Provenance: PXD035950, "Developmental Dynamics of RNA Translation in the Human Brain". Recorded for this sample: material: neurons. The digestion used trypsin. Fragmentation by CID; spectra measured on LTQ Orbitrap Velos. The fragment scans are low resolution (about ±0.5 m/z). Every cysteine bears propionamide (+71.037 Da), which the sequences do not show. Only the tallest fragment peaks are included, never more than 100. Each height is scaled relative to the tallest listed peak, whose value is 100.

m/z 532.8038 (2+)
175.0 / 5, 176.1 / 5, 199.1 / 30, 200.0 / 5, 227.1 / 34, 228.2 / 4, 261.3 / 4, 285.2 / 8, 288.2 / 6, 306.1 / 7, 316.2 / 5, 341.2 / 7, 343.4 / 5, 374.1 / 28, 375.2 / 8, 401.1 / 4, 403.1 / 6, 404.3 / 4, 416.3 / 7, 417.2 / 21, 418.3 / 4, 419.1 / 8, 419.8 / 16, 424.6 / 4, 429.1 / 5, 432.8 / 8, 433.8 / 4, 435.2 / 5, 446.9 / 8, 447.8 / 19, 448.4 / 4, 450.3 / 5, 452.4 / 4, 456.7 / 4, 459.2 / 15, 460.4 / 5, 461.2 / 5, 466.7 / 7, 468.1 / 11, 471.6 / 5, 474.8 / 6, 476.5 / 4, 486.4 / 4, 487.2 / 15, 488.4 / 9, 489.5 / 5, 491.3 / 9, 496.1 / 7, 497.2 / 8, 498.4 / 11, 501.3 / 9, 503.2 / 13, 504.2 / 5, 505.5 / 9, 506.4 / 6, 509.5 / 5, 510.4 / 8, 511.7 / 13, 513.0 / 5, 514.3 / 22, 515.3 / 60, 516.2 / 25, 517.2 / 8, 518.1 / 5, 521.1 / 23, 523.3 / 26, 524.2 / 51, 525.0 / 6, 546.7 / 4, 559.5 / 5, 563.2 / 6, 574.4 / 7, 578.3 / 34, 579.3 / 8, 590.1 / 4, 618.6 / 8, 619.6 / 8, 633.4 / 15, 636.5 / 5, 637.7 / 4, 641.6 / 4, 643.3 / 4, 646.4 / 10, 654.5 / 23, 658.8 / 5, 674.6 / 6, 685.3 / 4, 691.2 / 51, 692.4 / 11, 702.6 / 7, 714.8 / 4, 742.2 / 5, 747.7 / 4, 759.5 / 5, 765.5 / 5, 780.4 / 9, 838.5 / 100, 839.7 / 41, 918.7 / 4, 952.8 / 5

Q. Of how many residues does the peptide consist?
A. Residue count: 9.

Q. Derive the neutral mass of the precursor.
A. Mass (neutral) 1063.593 Da, computed as (m/z − 1.00728) × 2.

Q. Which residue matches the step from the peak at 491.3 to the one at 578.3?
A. Measured gap 87.0 versus residue mass 87.0: a match to serine (S).

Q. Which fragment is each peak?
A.
mz,ion
838.5,y7
524.2,p-H2O²⁺
691.2,y6
839.7,y7 13C
227.1,b2
578.3,y5
199.1,a2
374.1,b3
419.8,y7²⁺
487.2,b4
491.3,y4
375.2,b3 13C
579.3,y5 13C
574.4,b5

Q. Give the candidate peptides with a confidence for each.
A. IIFLSDQTK, almost certain

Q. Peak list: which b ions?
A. b2, b3, b4 and b5.